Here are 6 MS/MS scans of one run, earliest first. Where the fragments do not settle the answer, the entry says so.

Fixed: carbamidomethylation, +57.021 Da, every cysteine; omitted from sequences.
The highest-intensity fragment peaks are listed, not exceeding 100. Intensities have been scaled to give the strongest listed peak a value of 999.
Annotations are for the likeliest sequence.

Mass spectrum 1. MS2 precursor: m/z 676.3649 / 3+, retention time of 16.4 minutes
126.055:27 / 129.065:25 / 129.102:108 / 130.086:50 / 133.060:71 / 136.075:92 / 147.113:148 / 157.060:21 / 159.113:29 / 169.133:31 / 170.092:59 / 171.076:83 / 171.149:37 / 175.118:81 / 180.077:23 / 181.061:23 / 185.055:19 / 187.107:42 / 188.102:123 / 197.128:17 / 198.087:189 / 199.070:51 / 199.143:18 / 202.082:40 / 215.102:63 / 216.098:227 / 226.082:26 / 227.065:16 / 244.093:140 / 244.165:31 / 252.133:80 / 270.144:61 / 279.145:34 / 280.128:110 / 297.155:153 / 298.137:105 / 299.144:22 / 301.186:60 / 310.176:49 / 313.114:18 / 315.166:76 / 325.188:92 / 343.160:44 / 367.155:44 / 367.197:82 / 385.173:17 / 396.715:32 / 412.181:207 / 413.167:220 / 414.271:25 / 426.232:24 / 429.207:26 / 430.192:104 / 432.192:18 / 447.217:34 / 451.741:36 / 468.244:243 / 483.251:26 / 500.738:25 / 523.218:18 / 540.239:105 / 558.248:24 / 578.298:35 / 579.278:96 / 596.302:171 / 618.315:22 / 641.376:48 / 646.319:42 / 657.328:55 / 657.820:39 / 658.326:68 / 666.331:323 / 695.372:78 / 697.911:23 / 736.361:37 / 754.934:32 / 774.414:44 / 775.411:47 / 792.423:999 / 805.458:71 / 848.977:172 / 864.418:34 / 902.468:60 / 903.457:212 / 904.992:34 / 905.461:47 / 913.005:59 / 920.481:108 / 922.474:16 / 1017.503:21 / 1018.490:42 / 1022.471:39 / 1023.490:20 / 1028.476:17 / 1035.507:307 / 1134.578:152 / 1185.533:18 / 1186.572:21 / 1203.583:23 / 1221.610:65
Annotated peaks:
  175.12 y1 +R
  641.38 y11 2+
  697.91 y12 2+ +I
  754.93 y13 2+ +N
  805.46 y14 2+ +T
  848.98 y15 2+ +S
  913.01 y16 2+ +Q
  202.08 b2 +SN
  185.06 b2-NH3
  313.11 b3-NH3
Assignment: SNQSTNINQRPIVVKGDR picked at isotope +1 (prob. 90%)
Matched intensity: 7%
Bond coverage: 7 of 17

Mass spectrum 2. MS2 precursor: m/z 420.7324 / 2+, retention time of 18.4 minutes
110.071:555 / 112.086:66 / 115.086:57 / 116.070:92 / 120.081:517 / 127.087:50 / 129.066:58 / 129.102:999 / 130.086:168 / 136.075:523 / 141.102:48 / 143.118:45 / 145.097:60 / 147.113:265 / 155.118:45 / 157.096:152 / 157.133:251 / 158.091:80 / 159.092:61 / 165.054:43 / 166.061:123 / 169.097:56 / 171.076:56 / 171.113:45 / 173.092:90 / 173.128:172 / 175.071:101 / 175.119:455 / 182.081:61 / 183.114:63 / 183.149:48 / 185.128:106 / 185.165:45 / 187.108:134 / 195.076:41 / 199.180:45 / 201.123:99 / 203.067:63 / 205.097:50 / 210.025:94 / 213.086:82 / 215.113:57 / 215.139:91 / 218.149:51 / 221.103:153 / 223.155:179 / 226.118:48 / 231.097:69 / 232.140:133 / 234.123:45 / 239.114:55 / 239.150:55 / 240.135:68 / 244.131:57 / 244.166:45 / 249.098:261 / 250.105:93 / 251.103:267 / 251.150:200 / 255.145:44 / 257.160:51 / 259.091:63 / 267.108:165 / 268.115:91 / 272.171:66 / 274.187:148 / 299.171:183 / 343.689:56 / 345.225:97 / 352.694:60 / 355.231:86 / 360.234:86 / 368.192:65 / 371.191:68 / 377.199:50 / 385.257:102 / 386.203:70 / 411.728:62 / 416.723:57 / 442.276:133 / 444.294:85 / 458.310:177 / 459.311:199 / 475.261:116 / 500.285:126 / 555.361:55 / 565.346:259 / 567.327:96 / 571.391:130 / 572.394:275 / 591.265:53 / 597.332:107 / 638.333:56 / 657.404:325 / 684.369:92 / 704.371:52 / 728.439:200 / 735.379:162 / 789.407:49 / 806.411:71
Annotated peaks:
  175.12 y1 +R
  272.17 y2 +P
  385.26 y3 +I
  500.29 y4 +D
  597.33 y5 +P
  299.17 y5 2+
  684.37 y6 +S
  157.10 b2 +GV
  244.13 b3 +S
  158.09 y1-NH3
  255.15 y2-NH3
  226.12 b3-H2O
  129.10 a2
  411.73 prec-H2O 2+
  112.09 immonium R-NH3
Assignment: GVSPDIPR (prob. 99%)
Mass error: +0.2 ppm
Matched intensity: 21%
Bond coverage: 6 of 7

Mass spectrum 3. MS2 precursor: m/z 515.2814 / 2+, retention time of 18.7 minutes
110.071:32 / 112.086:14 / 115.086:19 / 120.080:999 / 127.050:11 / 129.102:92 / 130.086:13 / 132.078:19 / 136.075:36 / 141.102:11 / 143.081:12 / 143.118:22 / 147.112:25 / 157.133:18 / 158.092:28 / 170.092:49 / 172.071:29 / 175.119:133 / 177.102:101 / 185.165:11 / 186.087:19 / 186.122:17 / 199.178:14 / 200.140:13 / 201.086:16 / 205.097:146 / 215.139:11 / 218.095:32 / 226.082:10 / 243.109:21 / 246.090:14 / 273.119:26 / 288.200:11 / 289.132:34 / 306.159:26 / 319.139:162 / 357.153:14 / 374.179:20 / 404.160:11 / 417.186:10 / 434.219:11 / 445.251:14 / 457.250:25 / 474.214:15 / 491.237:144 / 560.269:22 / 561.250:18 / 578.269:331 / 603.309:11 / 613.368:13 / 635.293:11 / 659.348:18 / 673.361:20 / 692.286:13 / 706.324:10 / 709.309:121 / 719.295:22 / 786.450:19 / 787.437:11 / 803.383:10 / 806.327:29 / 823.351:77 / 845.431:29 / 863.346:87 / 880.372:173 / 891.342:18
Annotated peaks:
  175.12 y1 +R
  445.25 y4 +AAQ
  560.27 y5 +D
  673.36 y6 +L
  786.45 y7 +I
  243.11 b2 +NQ
  158.09 y1-NH3
  226.08 b2-NH3
  112.09 immonium R-NH3
Assignment: NQILDAAQR picked at isotope +1 (prob. 65%); or NGAIISPSNR picked at isotope +1 (prob. 10%); or something else (prob. 25%)
The fragments do not clearly separate these candidates.

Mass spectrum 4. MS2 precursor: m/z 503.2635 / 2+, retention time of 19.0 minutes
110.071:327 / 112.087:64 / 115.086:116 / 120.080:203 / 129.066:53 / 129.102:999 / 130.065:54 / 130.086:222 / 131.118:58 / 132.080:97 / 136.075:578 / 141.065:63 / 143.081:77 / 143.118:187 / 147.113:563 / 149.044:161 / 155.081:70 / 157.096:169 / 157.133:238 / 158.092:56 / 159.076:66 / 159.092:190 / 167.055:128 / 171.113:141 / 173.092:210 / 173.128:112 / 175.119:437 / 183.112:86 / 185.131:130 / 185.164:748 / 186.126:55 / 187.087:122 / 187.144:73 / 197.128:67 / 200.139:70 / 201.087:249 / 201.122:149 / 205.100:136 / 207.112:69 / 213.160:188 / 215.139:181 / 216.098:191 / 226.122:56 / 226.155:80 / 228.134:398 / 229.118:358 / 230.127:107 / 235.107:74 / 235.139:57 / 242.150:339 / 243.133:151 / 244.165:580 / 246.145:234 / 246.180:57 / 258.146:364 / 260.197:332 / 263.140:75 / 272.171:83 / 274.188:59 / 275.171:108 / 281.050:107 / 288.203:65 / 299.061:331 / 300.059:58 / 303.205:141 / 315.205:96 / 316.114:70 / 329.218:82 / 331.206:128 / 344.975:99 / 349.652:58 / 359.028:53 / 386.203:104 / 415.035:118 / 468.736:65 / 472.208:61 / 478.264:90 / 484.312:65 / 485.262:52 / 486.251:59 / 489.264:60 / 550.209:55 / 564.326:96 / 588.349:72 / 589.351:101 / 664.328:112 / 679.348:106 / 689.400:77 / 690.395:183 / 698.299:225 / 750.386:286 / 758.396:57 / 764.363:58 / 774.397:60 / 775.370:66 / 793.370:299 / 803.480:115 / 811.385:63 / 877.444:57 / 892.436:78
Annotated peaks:
  147.11 y1 +K
  244.17 y2 +P
  315.21 y3 +A
  478.26 y4 +Y
  664.33 y6 +AD
  793.37 y7 +E
  892.44 y8 +V
  213.16 b2 +LV
  129.10 y1-H2O
  130.09 y1-NH3
  226.16 y2-H2O
  185.16 a2
  316.11 int. EAD
  136.08 immonium Y
Assignment: LVEADYAPK (prob. 99%)
Mass error: -5.4 ppm
Matched intensity: 30%
Bond coverage: 7 of 8

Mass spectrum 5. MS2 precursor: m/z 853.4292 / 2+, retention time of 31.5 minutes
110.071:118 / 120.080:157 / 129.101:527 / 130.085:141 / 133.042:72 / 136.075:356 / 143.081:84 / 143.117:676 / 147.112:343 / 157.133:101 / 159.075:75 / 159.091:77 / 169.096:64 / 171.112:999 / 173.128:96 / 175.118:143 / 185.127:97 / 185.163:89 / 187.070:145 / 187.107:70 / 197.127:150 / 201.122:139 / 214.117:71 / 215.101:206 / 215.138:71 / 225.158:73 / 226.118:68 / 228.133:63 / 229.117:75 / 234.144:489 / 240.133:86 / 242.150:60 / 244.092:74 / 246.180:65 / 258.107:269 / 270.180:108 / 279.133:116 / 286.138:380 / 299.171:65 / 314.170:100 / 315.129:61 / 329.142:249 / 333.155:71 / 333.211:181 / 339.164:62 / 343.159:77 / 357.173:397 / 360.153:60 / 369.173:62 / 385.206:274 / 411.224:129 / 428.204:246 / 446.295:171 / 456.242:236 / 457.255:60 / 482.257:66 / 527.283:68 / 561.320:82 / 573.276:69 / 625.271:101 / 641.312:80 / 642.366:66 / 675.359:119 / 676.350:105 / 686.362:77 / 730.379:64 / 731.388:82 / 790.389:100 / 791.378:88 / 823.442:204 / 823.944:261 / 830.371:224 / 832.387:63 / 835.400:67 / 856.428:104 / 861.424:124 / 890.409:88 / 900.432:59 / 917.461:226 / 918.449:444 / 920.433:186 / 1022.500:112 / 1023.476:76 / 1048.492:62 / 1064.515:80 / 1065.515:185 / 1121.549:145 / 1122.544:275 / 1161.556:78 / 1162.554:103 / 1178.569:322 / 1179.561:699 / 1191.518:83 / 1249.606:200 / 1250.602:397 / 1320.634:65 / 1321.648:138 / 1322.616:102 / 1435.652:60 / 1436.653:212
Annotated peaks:
  147.11 y1 +K
  234.14 y2 +S
  333.21 y3 +V
  446.30 y4 +L
  561.32 y5 +D
  676.35 y6 +N[Deamidated]
  790.39 y7 +N
  861.42 y8 +A
  918.45 y9 +G
  1065.52 y10 +F
  1122.54 y11 +G
  1179.56 y12 +G
  1250.60 y13 +A
  1436.65 y15 +DA
  171.11 b2 +AV
  270.18 b3 +V
  385.21 b4 +D
  456.24 b5 +A
  527.28 b6 +A
  129.10 y1-H2O
  130.09 y1-NH3
  900.43 y9-H2O
  1048.49 y10-NH3
  1161.56 y12-H2O
  143.12 a2
  143.08 int. AA
  159.08 int. DA-CO
  169.10 int. VS-H2O
  187.07 int. DA
  187.11 int. VS
  201.12 int. DL-CO
  215.10 int. VD
  229.12 int. DL
  258.11 int. DAA
  286.14 int. VDA
  314.17 int. VVD
  315.13 int. DAAG
  333.16 int. AGGF
  357.17 int. VDAA
  120.08 immonium F
  1162.55 y12-H2O isotope
Assignment: AVVDAAGGFGANN[Deamidated]DLVSK (prob. 65%); or AVVDAAGGFGAN[Deamidated]NDLVSK (prob. 35%)
Localization is not certain.

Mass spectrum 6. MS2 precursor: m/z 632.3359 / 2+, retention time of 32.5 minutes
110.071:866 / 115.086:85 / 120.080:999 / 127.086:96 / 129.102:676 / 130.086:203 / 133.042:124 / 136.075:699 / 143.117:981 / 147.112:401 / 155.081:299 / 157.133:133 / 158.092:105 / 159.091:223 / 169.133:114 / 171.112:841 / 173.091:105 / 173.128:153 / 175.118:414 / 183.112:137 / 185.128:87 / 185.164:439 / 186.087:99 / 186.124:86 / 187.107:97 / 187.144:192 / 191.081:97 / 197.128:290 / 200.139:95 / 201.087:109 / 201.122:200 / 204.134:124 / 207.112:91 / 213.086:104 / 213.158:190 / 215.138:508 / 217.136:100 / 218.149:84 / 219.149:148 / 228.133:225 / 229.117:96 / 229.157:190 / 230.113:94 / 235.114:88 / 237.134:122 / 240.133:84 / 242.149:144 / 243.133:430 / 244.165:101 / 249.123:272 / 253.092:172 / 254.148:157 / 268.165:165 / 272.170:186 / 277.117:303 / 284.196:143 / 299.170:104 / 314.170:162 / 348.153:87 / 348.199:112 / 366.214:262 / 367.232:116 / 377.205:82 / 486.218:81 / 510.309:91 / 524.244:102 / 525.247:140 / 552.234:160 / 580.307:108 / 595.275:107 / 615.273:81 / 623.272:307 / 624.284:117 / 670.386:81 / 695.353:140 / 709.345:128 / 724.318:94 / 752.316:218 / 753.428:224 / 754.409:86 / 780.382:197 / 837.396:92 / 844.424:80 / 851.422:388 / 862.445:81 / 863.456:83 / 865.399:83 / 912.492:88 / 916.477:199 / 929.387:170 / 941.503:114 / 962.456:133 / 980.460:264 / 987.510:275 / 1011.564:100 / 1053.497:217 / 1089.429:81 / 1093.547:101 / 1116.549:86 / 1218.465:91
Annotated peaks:
  229.16 y2 +PL
  366.21 y3 +H
  580.31 y5 +DV
  709.35 y6 +E
  780.38 y7 +A
  851.42 y8 +A
  980.46 y9 +E
  1093.55 y10 +I
  171.11 b2 +AV
  284.20 b3 +I
  348.20 y3-H2O
  962.46 y9-H2O
  143.12 a2
  314.17 int. IEA
  110.07 immonium H
Assignment: AVIEAAEDVHPL (prob. 99%)
Mass error: +5.2 ppm
Matched intensity: 25%
Bond coverage: 8 of 11

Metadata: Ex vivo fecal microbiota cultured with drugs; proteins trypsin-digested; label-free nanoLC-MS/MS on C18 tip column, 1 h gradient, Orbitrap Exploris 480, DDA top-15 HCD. The proteins underwent trypsin digestion. Fragment spectra were generated by HCD and measured on Orbitrap Exploris 480.